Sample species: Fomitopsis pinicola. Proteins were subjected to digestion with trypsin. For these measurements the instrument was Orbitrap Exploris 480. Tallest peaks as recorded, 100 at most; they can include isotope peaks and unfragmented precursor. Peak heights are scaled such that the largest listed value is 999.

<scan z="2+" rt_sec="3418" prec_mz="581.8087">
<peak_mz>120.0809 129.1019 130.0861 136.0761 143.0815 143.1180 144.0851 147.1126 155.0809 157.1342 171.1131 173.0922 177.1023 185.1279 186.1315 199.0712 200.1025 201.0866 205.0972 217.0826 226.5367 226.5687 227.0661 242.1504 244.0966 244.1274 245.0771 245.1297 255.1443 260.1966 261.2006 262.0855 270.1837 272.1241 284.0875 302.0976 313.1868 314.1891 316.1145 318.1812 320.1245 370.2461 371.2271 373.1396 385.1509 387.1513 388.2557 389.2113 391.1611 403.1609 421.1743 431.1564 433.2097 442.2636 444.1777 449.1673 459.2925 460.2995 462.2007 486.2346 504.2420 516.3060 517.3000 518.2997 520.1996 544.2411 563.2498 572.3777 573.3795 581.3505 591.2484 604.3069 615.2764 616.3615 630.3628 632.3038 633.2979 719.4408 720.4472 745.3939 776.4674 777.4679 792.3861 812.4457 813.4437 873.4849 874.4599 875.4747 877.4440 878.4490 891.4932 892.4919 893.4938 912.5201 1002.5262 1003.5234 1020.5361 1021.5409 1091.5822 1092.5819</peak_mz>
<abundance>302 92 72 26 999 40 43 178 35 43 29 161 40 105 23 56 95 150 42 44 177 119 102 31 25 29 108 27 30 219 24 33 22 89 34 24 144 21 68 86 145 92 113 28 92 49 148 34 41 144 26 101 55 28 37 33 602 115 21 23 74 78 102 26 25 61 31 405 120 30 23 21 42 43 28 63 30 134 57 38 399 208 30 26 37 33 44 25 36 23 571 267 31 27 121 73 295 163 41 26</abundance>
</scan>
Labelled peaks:
b2 143.0815
y4 459.2925
y8 891.4932
y5 572.3777
y7 776.4674
imm. F 120.0809
y9 1020.5361
y8 M+1 892.4919
y2 260.1966
y7 M+1 777.4679
y1 147.1126
y9 M+1 1021.5409
int AE-CO 173.0922
int AE 201.0866
y3 388.2557
int DGF 320.1245
int IAQ 313.1868
y6 719.4408
y9-H2O 1002.5262
y5 M+1 573.3795
y4 M+1 460.2995
y3-NH3 371.2271
int ED 245.0771
int IA 185.1279
int ED-H2O 227.0661
int AQ 200.1025
y3-H2O 370.2461
y1-H2O 129.1019
b3 272.1241
int GFI 318.1812
y9-H2O M+1 1003.5234
y1-NH3 130.0861
int AED 316.1145
y6 M+1 720.4472
int DGFI 433.2097
b4 387.1513
int ED-CO 217.0826
y8-NH3 874.4599
int IA-CO 157.1342
b2 M+1 144.0851
int GF 205.0972
y10 1091.5822
int GF-CO 177.1023
int EDG-H2O 284.0875
y8-H2O 873.4849
int EDGF 449.1673
y8 M+2 893.4938
int QL 242.1504
a3 244.1274
y4-NH3 442.2636
y10 M+1 1092.5819
int EDG 302.0976
y2 M+1 261.2006
int IA M+1 186.1315
int IAQ M+1 314.1891
ID: AAEDGFIAQLK
Confidence: almost certain, 99%
Modified residues: none
Elemental formula: C52H83N13O17
Calculated mass: 1161.6030 Da
Precursor mass error: -0.1 ppm
Intensity explained: 79%
Bonds covered: 10 of 10
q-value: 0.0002
Precursor neutral mass: 1161.603 Da
Order not shown by the fragments: none